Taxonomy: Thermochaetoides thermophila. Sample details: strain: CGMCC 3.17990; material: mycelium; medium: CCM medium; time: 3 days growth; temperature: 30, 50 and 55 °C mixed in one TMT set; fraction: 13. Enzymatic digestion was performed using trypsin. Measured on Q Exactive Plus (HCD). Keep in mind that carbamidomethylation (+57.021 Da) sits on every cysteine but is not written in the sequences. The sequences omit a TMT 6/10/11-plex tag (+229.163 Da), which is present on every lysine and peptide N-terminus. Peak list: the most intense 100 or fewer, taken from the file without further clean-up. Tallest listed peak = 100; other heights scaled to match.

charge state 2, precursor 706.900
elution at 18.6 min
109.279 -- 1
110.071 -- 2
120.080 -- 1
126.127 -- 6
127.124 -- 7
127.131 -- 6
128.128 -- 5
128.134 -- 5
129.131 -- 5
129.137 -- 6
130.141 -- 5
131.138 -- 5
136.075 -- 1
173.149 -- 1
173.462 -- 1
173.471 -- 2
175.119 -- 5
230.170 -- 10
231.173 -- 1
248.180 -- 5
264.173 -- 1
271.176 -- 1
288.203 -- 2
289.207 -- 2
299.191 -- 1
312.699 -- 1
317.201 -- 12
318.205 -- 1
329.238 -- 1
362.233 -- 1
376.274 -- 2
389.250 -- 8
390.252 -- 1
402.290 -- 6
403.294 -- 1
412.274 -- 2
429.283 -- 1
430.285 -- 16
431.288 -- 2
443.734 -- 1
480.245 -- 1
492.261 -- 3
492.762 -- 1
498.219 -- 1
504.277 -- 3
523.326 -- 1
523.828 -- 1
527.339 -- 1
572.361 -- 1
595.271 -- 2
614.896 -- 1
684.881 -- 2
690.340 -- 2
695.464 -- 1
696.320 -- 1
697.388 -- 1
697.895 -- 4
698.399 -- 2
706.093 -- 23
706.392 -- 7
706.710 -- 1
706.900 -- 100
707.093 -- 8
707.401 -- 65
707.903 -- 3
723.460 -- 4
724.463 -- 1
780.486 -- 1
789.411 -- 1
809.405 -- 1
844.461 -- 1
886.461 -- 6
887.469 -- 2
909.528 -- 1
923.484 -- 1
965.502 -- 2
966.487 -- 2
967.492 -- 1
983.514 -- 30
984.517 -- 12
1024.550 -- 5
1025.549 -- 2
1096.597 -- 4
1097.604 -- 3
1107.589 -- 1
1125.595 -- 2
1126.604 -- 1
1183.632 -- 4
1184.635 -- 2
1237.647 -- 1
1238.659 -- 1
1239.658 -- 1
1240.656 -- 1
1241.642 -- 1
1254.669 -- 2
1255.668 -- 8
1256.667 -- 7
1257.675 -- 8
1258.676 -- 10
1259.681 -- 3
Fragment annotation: 175.119 is y1+; 288.203 is y2+; 389.250 is y3+; 504.277 is y4+; 690.340 is y6+; 789.411 is y7+; 886.461 is y8+; 443.734 is y8++; 983.514 is y9+; 492.261 is y9++; 1096.597 is y10+; 317.201 is b1+; 430.285 is b2+; 527.339 is b3+; 723.460 is b5+; 780.486 is b6+; 909.528 is b7+; 1024.550 is b8+; 1125.595 is b9+; 271.176 is y2-NH3+; 965.502 is y9-H2O+; 966.487 is y9-NH3+; 412.274 is b2-H2O+; 1107.589 is b9-H2O+; 289.207 is a1+; 402.290 is a2+; 695.464 is a5+; 1097.604 is a9+; 697.895 is precursor-H2O++; 706.900 is precursor++; 480.245 is int(PPVGE); 498.219 is int(PVGED); 595.271 is int(PPVGED); 230.170 is whole tag; 126.127 is reporter ion; 127.124 is reporter ion; 127.131 is reporter ion; 128.128 is reporter ion; 128.134 is reporter ion; 129.131 is reporter ion; 129.137 is reporter ion; 130.141 is reporter ion; 131.138 is reporter ion; 231.173 is whole tag M+1; 318.205 is b1+ M+1; 390.252 is y3+ M+1; 403.294 is a2+ M+1; 431.288 is b2+ M+1; 492.762 is y9++ M+1; 698.399 is precursor-H2O++ M+1; 707.401 is precursor++ M+1; 707.903 is precursor++ M+2; 724.463 is b5+ M+1; 887.469 is y8+ M+1; 967.492 is y9-NH3+ M+1; 984.517 is y9+ M+1; 1025.549 is b8+ M+1; 1126.604 is b9+ M+1
Top hit: SLPPVGEDTIR (99%)
Modifications: only the fixed ones | Theoretical neutral mass: 1411.7874 Da | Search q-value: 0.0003 | Organism: Chaetomium thermophilum | Neutral mass: 1411.785 Da | Order not shown by the fragments: none